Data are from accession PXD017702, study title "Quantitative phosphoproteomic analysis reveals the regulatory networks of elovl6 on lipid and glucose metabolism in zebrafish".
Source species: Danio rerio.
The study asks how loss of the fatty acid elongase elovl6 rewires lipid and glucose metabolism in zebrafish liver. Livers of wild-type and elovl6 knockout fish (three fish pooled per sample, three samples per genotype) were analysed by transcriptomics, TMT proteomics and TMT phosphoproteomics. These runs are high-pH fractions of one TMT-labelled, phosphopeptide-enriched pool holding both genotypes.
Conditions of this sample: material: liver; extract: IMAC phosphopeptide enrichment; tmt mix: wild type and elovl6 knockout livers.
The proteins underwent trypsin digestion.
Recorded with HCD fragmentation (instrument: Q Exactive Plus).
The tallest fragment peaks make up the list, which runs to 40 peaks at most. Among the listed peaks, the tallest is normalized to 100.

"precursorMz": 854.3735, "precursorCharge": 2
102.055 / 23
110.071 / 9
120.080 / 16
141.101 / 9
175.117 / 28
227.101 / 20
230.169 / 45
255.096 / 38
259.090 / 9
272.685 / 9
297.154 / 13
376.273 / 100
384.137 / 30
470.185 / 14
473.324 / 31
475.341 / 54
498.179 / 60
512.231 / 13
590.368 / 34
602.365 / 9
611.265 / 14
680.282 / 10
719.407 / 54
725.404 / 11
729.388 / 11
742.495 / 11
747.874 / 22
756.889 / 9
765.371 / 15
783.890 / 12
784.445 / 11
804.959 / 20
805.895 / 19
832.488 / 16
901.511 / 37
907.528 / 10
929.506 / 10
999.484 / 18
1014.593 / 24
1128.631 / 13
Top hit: [Acetyl]-T[Phospho]EENIS[Phospho]IEDVK[TMT6plex], 0.99
Chemical formula: C63[13C]4H113N14[15N]O32P2 | Intensity explained: 63% | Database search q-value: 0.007 | Protein match: Amino acid transporter (slc1a5, D7RVS2) | Position in protein: 2-12 | Species: Danio rerio | Neutral mass: 1706.732 Da | Residues whose order the peaks leave open: T1-I5
Annotated peaks:
102.055 / 23 (Imm-E)
110.071 / 9 (unassigned)
120.080 / 16 (unassigned)
141.101 / 9 (unassigned)
175.117 / 28 (unassigned)
227.101 / 20 (unassigned)
230.169 / 45 (tag ion)
255.096 / 38 (b2-H3PO4)
259.090 / 9 (int EE)
272.685 / 9 (unassigned)
297.154 / 13 (unassigned)
376.273 / 100 (y1)
384.137 / 30 (b3-H3PO4)
470.185 / 14 (unassigned)
473.324 / 31 (unassigned)
475.341 / 54 (y2)
498.179 / 60 (b4-H3PO4)
512.231 / 13 (unassigned)
590.368 / 34 (y3)
602.365 / 9 (unassigned)
611.265 / 14 (b5-H3PO4)
680.282 / 10 (unassigned)
719.407 / 54 (y4)
725.404 / 11 (unassigned)
729.388 / 11 (unassigned)
742.495 / 11 (unassigned)
747.874 / 22 (unassigned)
756.889 / 9 (unassigned)
765.371 / 15 (unassigned)
783.890 / 12 (unassigned)
784.445 / 11 (unassigned)
804.959 / 20 (unassigned)
805.895 / 19 (unassigned)
832.488 / 16 (y5)
901.511 / 37 (y6-H3PO4)
907.528 / 10 (unassigned)
929.506 / 10 (unassigned)
999.484 / 18 (y6)
1014.593 / 24 (y7-H3PO4)
1128.631 / 13 (y8-H3PO4)